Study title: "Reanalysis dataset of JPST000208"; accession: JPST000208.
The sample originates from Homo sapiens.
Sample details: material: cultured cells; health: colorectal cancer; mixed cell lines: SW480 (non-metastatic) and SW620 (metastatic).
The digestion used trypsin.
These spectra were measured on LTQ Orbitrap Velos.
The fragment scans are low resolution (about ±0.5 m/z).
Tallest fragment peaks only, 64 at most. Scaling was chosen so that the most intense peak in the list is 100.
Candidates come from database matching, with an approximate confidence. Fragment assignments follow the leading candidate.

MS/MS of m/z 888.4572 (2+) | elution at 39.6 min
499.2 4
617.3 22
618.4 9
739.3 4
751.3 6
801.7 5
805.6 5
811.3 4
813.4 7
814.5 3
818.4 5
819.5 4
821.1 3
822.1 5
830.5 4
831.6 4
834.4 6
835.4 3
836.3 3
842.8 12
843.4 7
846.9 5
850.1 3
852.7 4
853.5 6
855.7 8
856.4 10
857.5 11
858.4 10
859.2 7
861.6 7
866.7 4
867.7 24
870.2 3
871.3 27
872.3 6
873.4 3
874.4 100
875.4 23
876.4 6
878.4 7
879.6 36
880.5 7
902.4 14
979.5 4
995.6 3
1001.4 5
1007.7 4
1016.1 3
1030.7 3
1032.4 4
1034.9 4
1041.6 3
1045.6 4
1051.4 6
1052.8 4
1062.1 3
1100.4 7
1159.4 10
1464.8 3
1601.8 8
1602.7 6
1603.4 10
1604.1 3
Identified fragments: 874.4 (y7), 879.6 (precursor-H2O^2+), 875.4 (y7 13C), 617.3 (y5), 902.4 (b7), 857.5 (y7-NH3), 1159.4 (b9), 856.4 (y7-H2O), 618.4 (y5 13C), 499.2 (y4-NH3), 1464.8 (b12), 1030.7 (b8)
Candidates, best first:
  RC[+57.0215]ILPFDKETGFHR | strong
Calculated monoisotopic mass: 1774.8937 Da; Mass error: +3.5 ppm; Cleavages seen: 4 of 13; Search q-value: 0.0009; Stretches of unproven order: R1-D7, T10-F12, H13-R14